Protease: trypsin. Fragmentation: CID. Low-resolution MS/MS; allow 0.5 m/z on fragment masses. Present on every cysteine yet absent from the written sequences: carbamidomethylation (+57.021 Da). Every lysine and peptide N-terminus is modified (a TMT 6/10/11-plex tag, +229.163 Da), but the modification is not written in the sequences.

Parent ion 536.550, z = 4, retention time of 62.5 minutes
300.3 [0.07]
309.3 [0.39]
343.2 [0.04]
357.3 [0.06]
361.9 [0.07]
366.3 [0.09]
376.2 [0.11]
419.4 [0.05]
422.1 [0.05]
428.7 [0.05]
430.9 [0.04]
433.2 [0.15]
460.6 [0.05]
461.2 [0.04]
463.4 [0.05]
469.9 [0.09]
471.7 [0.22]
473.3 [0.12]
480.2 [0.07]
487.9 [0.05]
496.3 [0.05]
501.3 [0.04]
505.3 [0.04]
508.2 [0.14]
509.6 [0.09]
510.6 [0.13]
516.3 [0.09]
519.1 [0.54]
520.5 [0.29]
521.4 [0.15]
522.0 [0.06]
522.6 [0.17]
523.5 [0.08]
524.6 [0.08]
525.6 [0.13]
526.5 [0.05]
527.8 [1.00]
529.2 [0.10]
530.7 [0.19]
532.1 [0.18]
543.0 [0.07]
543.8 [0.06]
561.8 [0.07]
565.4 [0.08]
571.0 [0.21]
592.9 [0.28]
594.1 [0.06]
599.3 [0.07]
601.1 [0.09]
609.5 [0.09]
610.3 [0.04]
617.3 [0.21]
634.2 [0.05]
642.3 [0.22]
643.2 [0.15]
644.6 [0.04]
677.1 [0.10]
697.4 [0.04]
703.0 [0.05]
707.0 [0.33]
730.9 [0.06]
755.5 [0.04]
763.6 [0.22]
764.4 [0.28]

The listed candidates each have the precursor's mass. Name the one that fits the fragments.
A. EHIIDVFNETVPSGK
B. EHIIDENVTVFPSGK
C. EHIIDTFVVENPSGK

C, i.e. EHIIDTFVVENPSGK. How many b and y ions does each candidate match? 13 for A, 12 for B and 18 for C.

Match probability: 99%
Assigned peaks: y4++ 309.3; y1+ 376.2; y2+ 433.2; b6++ 469.9; y7++ 480.2; b2+ 496.3; prec-H2O++++ 532.1; b8++ 592.9; y4-H2O+ 599.3; b3+ 609.5; b3+ M+1 610.3; y4+ 617.3; b9++ 642.3; b10++ 707.0